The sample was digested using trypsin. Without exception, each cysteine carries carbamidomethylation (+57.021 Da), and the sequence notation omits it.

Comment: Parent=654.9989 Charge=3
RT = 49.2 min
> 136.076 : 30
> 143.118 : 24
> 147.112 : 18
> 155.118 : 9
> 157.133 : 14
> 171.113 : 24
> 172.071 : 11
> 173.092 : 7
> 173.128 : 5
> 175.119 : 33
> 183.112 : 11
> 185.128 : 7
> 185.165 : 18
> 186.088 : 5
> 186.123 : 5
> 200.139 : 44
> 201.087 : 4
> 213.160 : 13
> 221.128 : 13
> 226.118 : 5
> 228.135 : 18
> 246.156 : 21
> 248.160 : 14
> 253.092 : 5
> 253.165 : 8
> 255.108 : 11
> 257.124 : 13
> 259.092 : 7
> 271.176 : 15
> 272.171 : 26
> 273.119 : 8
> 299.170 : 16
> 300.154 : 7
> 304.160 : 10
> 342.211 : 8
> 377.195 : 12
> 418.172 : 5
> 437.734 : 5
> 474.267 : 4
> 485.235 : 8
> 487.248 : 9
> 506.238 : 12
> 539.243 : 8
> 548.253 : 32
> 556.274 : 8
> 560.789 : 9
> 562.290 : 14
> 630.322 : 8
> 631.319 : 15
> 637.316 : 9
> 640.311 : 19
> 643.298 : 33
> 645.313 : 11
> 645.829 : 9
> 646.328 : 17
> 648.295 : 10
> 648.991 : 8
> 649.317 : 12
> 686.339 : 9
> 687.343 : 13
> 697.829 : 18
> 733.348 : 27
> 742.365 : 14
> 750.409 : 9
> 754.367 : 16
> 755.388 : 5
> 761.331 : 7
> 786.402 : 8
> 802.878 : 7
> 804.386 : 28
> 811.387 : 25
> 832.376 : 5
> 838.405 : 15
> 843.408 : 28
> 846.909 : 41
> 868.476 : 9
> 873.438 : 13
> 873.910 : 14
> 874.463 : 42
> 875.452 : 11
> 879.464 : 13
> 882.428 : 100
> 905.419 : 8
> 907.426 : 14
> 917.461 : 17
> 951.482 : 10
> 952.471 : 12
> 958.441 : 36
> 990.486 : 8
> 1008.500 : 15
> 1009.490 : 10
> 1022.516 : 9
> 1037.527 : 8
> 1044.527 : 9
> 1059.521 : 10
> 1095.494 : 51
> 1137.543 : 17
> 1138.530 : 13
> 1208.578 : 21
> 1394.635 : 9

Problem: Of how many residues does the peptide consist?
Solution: Residue count: 18.

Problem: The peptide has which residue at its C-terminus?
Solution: Arginine (R)

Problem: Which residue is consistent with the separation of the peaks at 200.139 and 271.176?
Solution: Gap 71.037: alanine (A), residue mass 71.037.

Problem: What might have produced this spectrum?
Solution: AKAANLDAIHDTVHEMAR
Assignment confidence: 0.99
Runners-up: none in contention

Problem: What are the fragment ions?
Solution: [(882.428, "y16++"), (1095.494, "y9"), (200.139, "b2"), (846.909, "y15++"), (958.441, "y8"), (175.119, "y1"), (643.298, "y5"), (548.253, "y9++"), (843.408, "y7"), (811.387, "y14++"), (1208.578, "y10"), (246.156, "y2"), (640.311, "y11++"), (697.829, "y12++"), (228.135, "NL internal"), (754.367, "y13++"), (299.170, "ANL internal"), (271.176, "b3"), (838.405, "y15-NH3++"), (631.319, "y17+++"), (157.133, "AI-CO internal"), (873.910, "y16-NH3++"), (742.365, "y6"), (257.124, "AAN internal"), (377.195, "y3"), (649.317, "p-NH3+++"), (506.238, "y4"), (183.112, "b2-NH3"), (1394.635, "y12"), (560.789, "b11++"), (868.476, "b9"), (342.211, "b4"), (539.243, "y9-H2O++"), (648.991, "p-H2O+++"), (253.165, "b3-H2O"), (185.128, "AI internal"), (802.878, "y14-NH3++"), (300.154, "LDA internal"), (253.092, "HD internal"), (186.088, "AN internal")]